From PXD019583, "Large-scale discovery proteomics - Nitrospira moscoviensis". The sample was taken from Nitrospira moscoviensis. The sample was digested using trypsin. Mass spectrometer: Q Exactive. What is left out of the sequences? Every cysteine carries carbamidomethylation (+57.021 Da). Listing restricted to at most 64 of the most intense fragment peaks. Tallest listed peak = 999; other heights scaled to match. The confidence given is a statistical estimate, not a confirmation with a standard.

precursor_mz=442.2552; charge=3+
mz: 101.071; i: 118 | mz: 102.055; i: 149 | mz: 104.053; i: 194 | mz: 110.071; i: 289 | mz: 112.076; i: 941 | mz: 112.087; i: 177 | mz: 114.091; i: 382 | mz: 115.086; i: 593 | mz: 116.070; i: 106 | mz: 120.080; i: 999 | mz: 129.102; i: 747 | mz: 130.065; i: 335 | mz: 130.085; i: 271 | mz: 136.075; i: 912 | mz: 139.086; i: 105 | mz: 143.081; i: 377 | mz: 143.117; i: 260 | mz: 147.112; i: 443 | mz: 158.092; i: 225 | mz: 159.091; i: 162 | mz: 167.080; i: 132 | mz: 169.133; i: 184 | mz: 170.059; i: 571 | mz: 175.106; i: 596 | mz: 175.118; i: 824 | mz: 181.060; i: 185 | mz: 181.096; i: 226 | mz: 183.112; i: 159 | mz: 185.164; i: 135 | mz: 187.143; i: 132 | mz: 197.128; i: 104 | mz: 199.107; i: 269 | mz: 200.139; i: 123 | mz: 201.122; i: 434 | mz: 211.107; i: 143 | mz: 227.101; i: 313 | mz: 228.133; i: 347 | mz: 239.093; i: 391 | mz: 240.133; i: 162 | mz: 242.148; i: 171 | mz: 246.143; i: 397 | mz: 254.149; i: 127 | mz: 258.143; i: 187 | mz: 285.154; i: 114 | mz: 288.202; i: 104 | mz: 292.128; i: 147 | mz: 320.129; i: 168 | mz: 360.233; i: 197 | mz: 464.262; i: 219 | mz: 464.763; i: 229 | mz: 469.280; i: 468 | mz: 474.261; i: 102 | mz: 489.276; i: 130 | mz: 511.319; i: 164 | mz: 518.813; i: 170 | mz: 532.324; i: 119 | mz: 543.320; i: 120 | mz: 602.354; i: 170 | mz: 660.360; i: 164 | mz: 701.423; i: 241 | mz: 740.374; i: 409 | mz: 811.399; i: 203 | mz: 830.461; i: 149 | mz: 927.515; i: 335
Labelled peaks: immonium E 102.055, immonium R-17 112.087, y1-17 158.092, y1 175.118, a2 200.139, b2-17 211.107, b2 228.133, y3 360.233, y8^2 464.262, y8^2 iso1 464.763, y4 489.276, y5 602.354, y6 701.423, y7 830.461, y8 927.515
Peptide candidates:
- LNAVPEVLEGKR - 0.99
Mods: none
Calculated monoisotopic mass: 1323.7510 Da
Bond coverage: 8 of 11
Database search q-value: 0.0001
From protein: Amidophosphoribosyltransferase (purF, A0A0K2GAX0)
Location: 345-356
Observed mass: 1323.744 Da